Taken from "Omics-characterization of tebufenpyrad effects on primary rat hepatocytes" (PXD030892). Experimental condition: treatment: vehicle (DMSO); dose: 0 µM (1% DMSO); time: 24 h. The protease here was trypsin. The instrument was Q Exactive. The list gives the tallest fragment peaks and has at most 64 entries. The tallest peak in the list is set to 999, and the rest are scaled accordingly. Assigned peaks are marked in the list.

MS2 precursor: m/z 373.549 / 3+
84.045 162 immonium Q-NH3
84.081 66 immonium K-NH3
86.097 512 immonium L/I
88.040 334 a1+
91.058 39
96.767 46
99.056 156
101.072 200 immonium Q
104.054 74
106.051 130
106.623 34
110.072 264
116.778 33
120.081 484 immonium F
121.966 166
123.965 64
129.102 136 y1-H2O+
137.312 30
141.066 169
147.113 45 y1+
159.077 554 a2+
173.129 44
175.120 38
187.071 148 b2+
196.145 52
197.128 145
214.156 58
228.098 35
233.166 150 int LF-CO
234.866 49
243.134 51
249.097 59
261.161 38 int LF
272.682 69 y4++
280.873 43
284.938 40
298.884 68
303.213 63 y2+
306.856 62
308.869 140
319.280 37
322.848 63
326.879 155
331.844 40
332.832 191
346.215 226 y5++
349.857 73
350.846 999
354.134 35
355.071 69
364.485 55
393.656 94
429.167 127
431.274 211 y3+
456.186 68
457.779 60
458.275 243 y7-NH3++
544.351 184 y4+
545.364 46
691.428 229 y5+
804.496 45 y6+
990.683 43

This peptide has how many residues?
Residues: 9.

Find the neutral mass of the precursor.
By the relation M = (m/z − 1.00728) × 3, M is 1117.625 Da.

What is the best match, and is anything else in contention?
DAQLFIQRK
Assignment confidence: near certain, 99%
Alternative assignments: nothing close